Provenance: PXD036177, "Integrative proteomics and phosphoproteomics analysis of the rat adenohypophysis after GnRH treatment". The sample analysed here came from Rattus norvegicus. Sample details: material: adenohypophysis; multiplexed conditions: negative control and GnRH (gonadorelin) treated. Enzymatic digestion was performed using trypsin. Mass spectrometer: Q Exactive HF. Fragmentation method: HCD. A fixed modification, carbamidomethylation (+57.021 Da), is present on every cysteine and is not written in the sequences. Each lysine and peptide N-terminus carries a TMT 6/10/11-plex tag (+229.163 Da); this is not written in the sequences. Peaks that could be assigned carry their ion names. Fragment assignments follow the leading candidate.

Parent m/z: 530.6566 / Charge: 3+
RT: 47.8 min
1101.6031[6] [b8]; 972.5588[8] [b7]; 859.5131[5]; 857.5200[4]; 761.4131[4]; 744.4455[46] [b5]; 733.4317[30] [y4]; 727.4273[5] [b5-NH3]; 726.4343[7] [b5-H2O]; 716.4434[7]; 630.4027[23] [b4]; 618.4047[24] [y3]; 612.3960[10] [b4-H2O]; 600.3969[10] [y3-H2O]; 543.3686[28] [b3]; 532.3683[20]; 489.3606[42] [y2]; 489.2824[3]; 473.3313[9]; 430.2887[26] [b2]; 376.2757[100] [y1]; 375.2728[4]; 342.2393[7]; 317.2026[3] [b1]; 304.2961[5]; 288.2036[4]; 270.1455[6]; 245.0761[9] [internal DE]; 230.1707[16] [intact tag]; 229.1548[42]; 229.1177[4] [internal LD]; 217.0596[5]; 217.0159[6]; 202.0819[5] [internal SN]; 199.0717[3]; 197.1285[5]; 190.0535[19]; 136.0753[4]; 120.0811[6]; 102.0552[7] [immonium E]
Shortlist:
  SLLSNLDEIK: secure
Mods: only the fixed ones
Elemental formula: C65[13C]8H126N14[15N]2O22
Monoisotopic mass: 1588.9442 Da
Error: +2.4 ppm
Intensity explained: 71%
Bonds covered: 9 of 9
Source protein: Programmed cell death 6-interacting protein (Pdcd6ip, Q9QZA2)
Residues: 559-568
Taxon: Rattus norvegicus
Neutral mass: 1588.948 Da